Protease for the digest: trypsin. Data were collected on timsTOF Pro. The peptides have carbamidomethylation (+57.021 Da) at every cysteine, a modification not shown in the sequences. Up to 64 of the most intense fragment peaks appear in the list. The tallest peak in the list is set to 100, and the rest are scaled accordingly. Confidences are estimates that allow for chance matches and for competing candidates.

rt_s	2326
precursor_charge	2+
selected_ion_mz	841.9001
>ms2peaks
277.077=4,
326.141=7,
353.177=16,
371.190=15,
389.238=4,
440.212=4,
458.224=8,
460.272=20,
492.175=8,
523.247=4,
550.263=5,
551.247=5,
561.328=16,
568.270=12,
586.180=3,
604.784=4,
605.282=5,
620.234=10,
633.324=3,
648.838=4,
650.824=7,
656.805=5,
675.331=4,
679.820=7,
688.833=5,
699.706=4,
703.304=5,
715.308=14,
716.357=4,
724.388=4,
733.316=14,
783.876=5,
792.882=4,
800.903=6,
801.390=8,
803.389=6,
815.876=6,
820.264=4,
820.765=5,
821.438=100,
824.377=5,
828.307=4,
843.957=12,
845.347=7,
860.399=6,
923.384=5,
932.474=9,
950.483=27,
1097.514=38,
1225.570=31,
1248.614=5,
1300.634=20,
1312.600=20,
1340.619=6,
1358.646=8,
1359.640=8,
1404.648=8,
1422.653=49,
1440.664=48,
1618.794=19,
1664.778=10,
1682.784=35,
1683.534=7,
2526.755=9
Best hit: ELQSQM[+15.9949]EPYTAELK, 0.99
Mods: oxidation on M6
Calculated mass: 1681.7869 Da
Error: -0.7 ppm
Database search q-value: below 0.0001
Observed mass: 1681.786 Da
Residues whose order the peaks leave open: E1-L2, E12-K14
Identified fragments: 353.177 = b3-H2O; 371.190 = b3; 389.238 = y3; 440.212 = b4-H2O; 458.224 = b4; 460.272 = y4; 492.175 = SQM[+15.9949]E internal; 561.328 = y5; 568.270 = b5-H2O; 604.784 = y10-NH3++; 605.282 = y10-NH3++ iso1; 656.805 = y11++; 675.331 = PYTAEL internal; 715.308 = b6-H2O; 724.388 = y6; 733.316 = b6; 821.438 = y7; 845.347 = b7-NH3; 932.474 = y8-H2O; 950.483 = y8; 1097.514 = y9; 1225.570 = y10; 1248.614 = y11-CH4SO; 1312.600 = y11; 1422.653 = y12-H2O; 1440.664 = y12; 1682.784 = p